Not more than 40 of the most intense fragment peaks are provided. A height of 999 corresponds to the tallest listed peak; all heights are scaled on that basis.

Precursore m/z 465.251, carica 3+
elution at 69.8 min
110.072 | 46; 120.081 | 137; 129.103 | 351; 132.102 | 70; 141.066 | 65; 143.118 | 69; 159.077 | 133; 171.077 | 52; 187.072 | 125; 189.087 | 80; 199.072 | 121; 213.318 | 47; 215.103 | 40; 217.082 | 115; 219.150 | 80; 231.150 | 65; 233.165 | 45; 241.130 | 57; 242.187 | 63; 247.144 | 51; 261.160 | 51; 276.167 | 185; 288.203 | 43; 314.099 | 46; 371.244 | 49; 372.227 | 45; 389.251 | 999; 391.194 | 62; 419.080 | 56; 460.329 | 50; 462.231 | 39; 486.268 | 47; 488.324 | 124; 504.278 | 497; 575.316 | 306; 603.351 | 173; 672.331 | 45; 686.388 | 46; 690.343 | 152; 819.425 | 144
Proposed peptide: KLFVDTDADTRL (confidence 99%)
Modifications: none
Chemical formula: C61H100N16O21
Monoisotopic mass: 1392.7249 Da
Matched intensity: 77%
Bond coverage: 9 of 11
From protein: Uridine-cytidine kinase 2 (UCK2, Q9BZX2)
Species: Homo sapiens
Measured neutral mass: 1392.731 Da
Order not fixed by the main ion series: K1-L2, D9-T10
Fragment assignments: 132.102 = y1 | 288.203 = y2 | 504.278 = y4 | 575.316 = y5 | 690.343 = y6 | 242.187 = b2 | 389.251 = b3 | 488.324 = b4 | 603.351 = b5 | 819.425 = b7 | 486.268 = y4-H2O | 672.331 = y6-H2O | 371.244 = b3-H2O | 372.227 = b3-NH3 | 686.388 = b6-H2O | 460.329 = a4 | 159.077 = internal-DA-CO | 187.072 = internal-DA | 189.087 = internal-DT-CO | 199.072 = internal-DT-H2O | 215.103 = internal-VD | 217.082 = internal-DT | 219.150 = internal-FV-CO | 233.165 = internal-LF-CO | 247.144 = internal-FV | 261.160 = internal-LF | 120.081 = Imm-F

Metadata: The specimen is from Homo sapiens. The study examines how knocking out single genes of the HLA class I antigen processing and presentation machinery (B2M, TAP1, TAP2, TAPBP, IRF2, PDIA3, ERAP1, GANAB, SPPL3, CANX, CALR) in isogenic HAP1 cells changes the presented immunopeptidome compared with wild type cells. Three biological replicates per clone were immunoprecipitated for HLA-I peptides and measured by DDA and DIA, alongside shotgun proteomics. Conditions of this sample: strain: HAP1; material: cultured cells; extract: HLA class I immunopeptides (W6/32 immunoprecipitation). These peptides were analyzed without prior protease digestion. The measurements used Q Exactive HF as the mass spectrometer and HCD for fragmentation.